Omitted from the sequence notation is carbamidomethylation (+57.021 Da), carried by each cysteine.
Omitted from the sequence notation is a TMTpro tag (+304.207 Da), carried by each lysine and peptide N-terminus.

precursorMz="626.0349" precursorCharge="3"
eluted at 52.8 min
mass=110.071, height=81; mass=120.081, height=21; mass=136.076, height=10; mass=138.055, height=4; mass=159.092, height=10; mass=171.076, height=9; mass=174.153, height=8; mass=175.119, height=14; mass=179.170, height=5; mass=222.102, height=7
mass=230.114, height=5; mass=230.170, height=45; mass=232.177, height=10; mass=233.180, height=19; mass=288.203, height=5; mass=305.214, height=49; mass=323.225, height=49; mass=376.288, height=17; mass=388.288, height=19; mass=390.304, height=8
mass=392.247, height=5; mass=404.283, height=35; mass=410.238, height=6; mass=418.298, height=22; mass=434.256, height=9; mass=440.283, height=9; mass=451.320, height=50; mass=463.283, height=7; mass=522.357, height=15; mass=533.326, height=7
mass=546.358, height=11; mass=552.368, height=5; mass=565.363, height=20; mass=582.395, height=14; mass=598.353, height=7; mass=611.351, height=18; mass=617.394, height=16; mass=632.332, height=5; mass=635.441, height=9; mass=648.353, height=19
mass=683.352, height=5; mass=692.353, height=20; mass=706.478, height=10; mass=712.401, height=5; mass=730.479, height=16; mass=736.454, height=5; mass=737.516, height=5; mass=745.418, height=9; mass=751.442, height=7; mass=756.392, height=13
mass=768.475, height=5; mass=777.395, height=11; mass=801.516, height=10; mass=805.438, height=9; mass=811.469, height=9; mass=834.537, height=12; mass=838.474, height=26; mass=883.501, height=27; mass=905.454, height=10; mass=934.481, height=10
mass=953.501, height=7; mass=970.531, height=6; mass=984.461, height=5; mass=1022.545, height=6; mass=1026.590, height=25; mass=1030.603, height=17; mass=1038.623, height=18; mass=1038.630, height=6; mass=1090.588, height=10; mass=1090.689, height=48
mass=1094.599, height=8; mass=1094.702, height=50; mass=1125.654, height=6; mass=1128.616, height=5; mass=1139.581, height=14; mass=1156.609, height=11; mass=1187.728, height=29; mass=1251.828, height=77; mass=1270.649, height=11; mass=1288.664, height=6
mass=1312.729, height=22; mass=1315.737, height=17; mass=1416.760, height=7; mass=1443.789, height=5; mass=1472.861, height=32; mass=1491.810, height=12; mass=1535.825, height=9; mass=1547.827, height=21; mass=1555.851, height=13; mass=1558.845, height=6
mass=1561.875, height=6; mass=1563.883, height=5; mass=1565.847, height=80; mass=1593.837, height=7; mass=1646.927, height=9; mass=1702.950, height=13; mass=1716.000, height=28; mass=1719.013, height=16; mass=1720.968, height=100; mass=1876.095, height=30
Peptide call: KWDSWNK
Confidence in the match: 0.90
Mods: only the fixed ones
Theoretical neutral mass: 1875.0825 Da
Precursor mass error: +0.2 ppm
Share of listed intensity explained: 14%
Backbone bonds with an ion: 6 of 6
Specificity: one end was not made by the enzyme
Peak labels:
159.092,W immonium
305.214,whole tag
451.320,y1
565.363,y2
737.516,b1
751.442,y3
838.474,y4
953.501,y5
1038.623,b3
1125.654,b4
1139.581,y6
1876.095,p

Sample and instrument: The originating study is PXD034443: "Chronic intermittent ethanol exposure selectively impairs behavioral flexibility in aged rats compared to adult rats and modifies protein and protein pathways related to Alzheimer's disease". The analysed material came from Rattus norvegicus. Conditions of this sample: material: hippocampus; time: aged (70 weeks old at start); tmt mix: ethanol gavage and water gavage rats; fraction: 18. The peptides result from digestion with trypsin. Spectra were acquired on Q Exactive HF.